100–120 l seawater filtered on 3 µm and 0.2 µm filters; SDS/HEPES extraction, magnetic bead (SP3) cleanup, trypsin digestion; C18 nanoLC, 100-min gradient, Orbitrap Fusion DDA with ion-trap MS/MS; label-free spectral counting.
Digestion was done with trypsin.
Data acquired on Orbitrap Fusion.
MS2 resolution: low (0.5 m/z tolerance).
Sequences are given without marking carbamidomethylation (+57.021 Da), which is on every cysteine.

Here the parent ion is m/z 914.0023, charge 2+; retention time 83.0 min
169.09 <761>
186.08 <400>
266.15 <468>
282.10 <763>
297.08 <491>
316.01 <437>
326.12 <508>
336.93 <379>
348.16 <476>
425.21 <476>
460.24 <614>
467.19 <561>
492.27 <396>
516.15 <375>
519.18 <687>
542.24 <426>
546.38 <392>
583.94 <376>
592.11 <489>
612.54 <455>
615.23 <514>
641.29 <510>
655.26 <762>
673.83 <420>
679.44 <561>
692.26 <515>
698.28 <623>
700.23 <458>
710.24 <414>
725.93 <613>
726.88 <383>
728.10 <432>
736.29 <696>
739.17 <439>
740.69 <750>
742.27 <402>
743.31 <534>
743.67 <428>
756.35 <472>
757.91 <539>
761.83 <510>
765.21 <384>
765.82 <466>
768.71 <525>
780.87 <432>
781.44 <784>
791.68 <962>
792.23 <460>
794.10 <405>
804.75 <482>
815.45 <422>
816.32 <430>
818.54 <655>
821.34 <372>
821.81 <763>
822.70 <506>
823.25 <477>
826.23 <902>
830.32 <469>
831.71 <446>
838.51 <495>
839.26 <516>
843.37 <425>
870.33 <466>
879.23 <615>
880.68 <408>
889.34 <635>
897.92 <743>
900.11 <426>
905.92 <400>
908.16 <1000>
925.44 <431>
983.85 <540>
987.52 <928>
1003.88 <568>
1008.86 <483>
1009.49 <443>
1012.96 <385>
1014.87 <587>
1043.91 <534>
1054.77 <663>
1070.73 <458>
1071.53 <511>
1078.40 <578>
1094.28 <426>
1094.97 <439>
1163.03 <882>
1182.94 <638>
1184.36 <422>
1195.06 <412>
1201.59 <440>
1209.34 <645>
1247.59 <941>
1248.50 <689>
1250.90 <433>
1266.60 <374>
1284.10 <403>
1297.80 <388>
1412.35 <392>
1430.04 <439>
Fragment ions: -
Potential peptides: no confident match
Measured neutral mass: 1825.990 Da